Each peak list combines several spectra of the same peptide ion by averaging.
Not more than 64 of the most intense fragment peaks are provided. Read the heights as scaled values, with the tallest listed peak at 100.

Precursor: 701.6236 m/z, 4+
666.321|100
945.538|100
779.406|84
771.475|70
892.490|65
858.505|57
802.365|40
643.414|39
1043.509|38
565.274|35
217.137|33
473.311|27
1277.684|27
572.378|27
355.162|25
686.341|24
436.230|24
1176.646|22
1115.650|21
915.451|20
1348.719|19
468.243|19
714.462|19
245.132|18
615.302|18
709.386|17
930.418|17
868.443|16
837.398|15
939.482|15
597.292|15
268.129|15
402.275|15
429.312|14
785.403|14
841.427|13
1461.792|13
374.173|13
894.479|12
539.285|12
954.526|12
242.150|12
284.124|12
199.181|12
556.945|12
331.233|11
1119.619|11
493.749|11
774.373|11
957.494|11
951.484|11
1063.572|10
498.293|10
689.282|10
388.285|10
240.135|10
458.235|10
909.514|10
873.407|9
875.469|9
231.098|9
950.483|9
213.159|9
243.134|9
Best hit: ETAALEAVTAPSTVIATGGGIILTEFN[Deamidated]R (0.90)
Modifications: deamidation on N27
Molecular formula: C123H203N31O43
Theoretical neutral mass: 2802.4651 Da
Matched intensity: 14%
Cleavages seen: 7 of 27
Taxon: Escherichia coli
Order not fixed by the main ion series: E1-T2, A3-E6, T9-A10, S12-G19, G20-R28
Peak assignments: 1063.572 -> y9, 875.469 -> y17²⁺, 231.098 -> b2, 615.302 -> b6, 686.341 -> b7, 785.403 -> b8, 957.494 -> b10, 284.124 -> b3-H2O, 355.162 -> b4-H2O, 468.243 -> b5-H2O, 597.292 -> b6-H2O, 868.443 -> b9-H2O, 939.482 -> b10-H2O

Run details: organism=Escherichia coli. Fragmentation by HCD.